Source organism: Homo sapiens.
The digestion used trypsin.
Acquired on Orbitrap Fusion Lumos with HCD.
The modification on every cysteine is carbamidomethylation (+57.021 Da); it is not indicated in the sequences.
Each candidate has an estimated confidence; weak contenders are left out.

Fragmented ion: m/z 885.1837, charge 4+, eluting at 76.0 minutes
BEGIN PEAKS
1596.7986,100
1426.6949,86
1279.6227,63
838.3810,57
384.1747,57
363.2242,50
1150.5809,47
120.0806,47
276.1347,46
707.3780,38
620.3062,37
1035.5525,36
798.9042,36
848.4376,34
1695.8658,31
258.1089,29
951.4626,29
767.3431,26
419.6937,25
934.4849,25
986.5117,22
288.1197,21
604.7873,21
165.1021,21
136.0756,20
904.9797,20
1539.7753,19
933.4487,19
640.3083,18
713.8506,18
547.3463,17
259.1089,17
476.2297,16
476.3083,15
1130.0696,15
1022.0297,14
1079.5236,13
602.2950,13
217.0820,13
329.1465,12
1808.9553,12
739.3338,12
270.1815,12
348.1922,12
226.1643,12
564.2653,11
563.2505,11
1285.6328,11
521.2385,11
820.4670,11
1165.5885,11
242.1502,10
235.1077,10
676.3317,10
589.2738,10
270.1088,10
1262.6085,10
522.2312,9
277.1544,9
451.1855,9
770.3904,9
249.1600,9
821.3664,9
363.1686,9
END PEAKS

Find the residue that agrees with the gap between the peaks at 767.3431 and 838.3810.
The gap is 71.0379, which matches alanine (A), residue mass 71.0371.

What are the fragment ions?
[(226.1643, "y2 +AK(+8)"), (363.2242, "y3 +H"), (476.3083, "y4 +I"), (547.3463, "y5 +A"), (707.3780, "y6 +C"), (820.4670, "y7 +L"), (1035.5525, "y9 +TN"), (1150.5809, "y10 +D"), (1426.6949, "y12 +FE"), (713.8506, "y12++"), (1539.7753, "y13 +L"), (770.3904, "y13++"), (1596.7986, "y14 +G"), (798.9042, "y14++"), (1695.8658, "y15 +V"), (848.4376, "y15++"), (1808.9553, "y16 +L"), (904.9797, "y16++"), (986.5117, "y17++ +Y"), (1022.0297, "y18++ +A"), (1130.0696, "y20++ +SE"), (1165.5885, "y21++ +A"), (276.1347, "b2 +FQ"), (363.1686, "b3 +S"), (521.2385, "b5 +SA"), (620.3062, "b6 +V"), (767.3431, "b7 +M(ox)"), (838.3810, "b8 +A"), (951.4626, "b9 +L"), (1079.5236, "b10 +Q"), (1262.6085, "y11-NH3"), (1285.6328, "y23-NH3++"), (259.1089, "b2-NH3"), (602.2950, "b6-H2O"), (933.4487, "b9-H2O"), (217.0820, "int SE"), (235.1077, "int AY"), (242.1502, "int LQ"), (249.1600, "int YL-CO"), (258.1089, "int QE"), (270.1088, "int EAS-H2O"), (270.1815, "int LVG"), (277.1544, "int YL"), (288.1197, "int EAS"), (329.1465, "int QEA"), (348.1922, "int AYL"), (451.1855, "int SEAY"), (120.0806, "imm F"), (136.0756, "imm Y")]

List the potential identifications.
- FQSSAVM(ox)ALQEASEAYLVGLFEDTNLCAIHAK(+8), 99%

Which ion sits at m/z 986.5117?
The peak at m/z 986.5117 is y17++: the last 17 residues (YLVGLFEDTNLCAIHAK), charge 2+.

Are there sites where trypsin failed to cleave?
None present.

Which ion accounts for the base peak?
The peak at m/z 1596.7986 is y14: the last 14 residues (GLFEDTNLCAIHAK), charge 1+.

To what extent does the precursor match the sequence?
Theoretical m/z = 885.1835, thus error = +0.3 ppm.